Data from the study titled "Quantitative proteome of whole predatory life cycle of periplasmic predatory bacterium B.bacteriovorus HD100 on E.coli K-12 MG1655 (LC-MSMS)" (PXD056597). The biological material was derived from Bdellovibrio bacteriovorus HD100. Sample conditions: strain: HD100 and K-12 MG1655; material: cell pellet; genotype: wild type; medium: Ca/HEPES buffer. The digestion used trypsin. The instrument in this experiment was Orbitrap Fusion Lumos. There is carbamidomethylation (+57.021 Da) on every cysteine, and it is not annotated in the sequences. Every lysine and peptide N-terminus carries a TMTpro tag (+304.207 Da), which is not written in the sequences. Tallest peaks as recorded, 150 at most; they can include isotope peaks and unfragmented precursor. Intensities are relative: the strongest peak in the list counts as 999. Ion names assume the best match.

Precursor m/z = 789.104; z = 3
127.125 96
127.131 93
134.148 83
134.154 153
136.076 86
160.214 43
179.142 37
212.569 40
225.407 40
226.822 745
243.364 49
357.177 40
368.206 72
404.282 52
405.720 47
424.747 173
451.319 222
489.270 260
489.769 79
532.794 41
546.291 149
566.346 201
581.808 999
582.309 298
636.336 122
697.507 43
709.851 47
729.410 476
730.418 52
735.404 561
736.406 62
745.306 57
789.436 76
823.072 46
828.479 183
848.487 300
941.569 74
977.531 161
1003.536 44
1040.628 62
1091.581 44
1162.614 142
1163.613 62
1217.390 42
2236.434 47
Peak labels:
b4: 735.40
y3: 729.41
b5: 848.49
y1: 451.32
y2: 566.35
y4: 828.48
b6: 977.53
reporter: 134.15
b8: 1162.61
b3: 636.34
reporter: 127.13
reporter: 127.13
imm Y: 136.08
reporter: 134.15
y5: 941.57
b4 isotope: 736.41
y6: 1040.63
b8 isotope: 1163.61
y3 isotope: 730.42
b7: 1091.58
LEN internal: 357.18
Candidates: {"MEAVLENAYVLVYDK": "99%"}
PTMs: only the fixed ones
Monoisotopic mass: 2364.2896 Da
Intensity explained: 48%
Backbone bonds with an ion: 12 of 14
Protein's organism: Bdellovibrio bacteriovorus
Residues whose order the peaks leave open: M1-A3